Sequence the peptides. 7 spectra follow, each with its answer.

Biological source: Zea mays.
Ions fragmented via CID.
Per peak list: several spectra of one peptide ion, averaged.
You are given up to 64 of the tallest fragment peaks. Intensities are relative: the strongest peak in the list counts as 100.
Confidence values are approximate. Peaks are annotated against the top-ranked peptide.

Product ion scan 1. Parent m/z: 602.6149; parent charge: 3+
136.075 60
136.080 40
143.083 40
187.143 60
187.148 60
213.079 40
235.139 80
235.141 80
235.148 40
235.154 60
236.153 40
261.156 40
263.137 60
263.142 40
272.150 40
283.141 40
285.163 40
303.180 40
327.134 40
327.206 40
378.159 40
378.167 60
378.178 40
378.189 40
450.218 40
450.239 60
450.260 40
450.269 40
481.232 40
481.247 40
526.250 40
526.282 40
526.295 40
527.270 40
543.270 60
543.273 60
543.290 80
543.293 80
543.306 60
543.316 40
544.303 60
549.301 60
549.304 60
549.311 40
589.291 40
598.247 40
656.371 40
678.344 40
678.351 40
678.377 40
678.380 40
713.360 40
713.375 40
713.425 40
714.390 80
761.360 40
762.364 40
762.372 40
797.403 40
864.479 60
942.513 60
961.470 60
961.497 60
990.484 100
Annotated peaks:
ion	m/z
y3	303.180
y4	450.239
y5	549.311
y6	678.351
y9	961.470
y9++	481.247
y15++	761.360
b2	143.083
b4	285.163
Suggested sequence: AAAADAGETSPGEEVFGAR [90%]

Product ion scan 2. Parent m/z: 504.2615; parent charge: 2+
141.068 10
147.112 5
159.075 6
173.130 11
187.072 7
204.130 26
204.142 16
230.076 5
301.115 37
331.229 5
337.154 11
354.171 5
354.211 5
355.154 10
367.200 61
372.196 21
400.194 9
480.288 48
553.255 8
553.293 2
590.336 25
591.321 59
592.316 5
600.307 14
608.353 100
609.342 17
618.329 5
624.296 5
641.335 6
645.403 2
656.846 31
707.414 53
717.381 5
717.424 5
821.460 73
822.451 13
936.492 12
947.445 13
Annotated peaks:
ion	m/z
y1	147.112
y2	204.130
y3	367.200
y4	480.288
y5	608.353
y6	707.414
y6++	354.211
y7	821.460
y8	936.492
b2	187.072
b3	301.115
b4	400.194
b6	641.335
y5-NH3	591.321
b6-NH3	624.296
a2	159.075
a4	372.196
DN internal	230.076
y5-NH3 M+1	592.316
y7 M+1	822.451
Suggested sequence: ADNVQLYGK [99%]

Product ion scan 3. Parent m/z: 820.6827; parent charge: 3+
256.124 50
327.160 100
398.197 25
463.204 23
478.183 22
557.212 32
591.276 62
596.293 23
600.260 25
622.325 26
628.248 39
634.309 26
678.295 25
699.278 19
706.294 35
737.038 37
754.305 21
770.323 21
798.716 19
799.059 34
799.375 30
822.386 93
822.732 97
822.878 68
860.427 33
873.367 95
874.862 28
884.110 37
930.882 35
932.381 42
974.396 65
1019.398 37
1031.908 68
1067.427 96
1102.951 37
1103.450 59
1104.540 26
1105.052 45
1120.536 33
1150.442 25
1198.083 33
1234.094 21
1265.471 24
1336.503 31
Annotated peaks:
ion	m/z
y3	463.204
y7	932.381
y8	1019.398
y9	1150.442
y10	1265.471
y11	1336.503
y16++	873.367
y17++	930.882
y18++	974.396
y19++	1031.908
y20++	1067.427
y21++	1102.951
b3	256.124
b4	327.160
b5	398.197
b7	600.260
y21++ M+1	1103.450
Suggested sequence: [+42.0106]-AAAAADSDPAAAVADMSTC[+57.0215]AHC[+57.0215]QR [99%]

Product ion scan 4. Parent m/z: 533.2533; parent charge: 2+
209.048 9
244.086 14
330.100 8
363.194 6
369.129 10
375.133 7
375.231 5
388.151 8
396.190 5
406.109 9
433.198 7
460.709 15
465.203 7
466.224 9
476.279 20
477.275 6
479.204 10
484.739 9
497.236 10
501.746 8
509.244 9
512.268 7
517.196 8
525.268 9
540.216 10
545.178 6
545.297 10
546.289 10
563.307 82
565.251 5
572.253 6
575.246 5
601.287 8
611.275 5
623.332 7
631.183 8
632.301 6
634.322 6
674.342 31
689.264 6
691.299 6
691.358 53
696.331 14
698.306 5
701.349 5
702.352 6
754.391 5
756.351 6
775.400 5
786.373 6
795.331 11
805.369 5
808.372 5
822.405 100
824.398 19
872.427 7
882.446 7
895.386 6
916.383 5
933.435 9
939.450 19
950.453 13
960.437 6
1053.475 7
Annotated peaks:
ion	m/z
y3	375.231
y4	476.279
y5	563.307
y6	691.358
y7	822.405
y8	950.453
b2	244.086
b3	375.133
b6	691.299
y5-H2O	545.297
y5-NH3	546.289
y6-NH3	674.342
y7-NH3	805.369
y8-NH3	933.435
y4 M+1	477.275
Suggested sequence: DQMQSTSLR [99%]

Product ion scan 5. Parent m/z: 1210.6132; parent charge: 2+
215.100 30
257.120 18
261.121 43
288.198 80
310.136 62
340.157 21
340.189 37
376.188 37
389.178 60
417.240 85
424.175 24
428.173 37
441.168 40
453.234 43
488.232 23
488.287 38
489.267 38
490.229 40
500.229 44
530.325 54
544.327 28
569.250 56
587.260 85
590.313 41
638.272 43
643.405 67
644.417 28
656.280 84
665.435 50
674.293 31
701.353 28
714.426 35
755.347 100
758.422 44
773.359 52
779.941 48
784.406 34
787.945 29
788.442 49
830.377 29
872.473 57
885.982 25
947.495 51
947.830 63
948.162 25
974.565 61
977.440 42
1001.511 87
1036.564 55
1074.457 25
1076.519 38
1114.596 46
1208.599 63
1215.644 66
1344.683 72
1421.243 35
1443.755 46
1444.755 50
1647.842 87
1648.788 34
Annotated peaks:
ion	m/z
y2	288.198
y3	417.240
y4	530.325
y5	643.405
y6	758.422
y7	872.473
y8	1001.511
y9	1114.596
y10	1215.644
y11	1344.683
y12	1443.755
y14	1647.842
b2	215.100
b5	500.229
b6	587.260
b7	674.293
b8	773.359
b9	830.377
b10	977.440
b11	1076.519
b6-H2O	569.250
b7-H2O	656.280
b8-H2O	755.347
FVE internal	376.188
y5 M+1	644.417
y12 M+1	1444.755
Suggested sequence: DVLDGSSVGFVETLENDLLELR [99%]

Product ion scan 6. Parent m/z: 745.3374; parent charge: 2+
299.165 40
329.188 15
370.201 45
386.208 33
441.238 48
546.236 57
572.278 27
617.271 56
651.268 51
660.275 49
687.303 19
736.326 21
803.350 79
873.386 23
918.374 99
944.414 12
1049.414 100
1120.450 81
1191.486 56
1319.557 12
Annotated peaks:
ion	m/z
y3	329.188
y4	386.208
y5	546.236
y6	617.271
y7	803.350
y8	918.374
y9	1049.414
y10	1120.450
y11	1191.486
y12++	660.275
b3	299.165
b4	370.201
b5	441.238
b6	572.278
b7	687.303
b8	873.386
b9	944.414
y12-H2O++	651.268
prec-H2O++	736.326
Suggested sequence: AVQAAMDWAC[+57.0215]GPGR [99%]

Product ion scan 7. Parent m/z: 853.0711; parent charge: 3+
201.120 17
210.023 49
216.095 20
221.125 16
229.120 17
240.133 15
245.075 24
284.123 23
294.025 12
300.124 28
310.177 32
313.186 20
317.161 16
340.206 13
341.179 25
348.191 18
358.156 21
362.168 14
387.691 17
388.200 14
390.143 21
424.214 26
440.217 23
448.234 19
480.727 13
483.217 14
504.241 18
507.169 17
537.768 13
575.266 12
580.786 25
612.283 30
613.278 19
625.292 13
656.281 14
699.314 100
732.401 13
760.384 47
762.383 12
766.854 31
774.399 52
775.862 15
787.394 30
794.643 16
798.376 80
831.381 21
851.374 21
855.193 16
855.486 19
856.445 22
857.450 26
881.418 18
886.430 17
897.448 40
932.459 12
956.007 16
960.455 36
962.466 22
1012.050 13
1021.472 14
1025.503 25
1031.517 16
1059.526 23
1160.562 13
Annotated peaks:
ion	m/z
y2	310.177
y3	424.214
y5	612.283
y6	699.314
y7	798.376
y8	897.448
y9	1025.503
b7	774.399
b7++	387.691
b9	960.455
b9++	480.727
b10	1059.526
b11	1160.562
b11++	580.786
b15++	766.854
y8-H2O++	440.217
y9-H2O++	504.241
a9	932.459
a10	1031.517
VT internal	201.120
TGG internal	216.095
EV internal	229.120
SGMN internal	390.143
b7++ M+1	388.200
y5 M+1	613.278
Suggested sequence: ANDGLRFGEVTGGEEQVVSGMNYK [99%]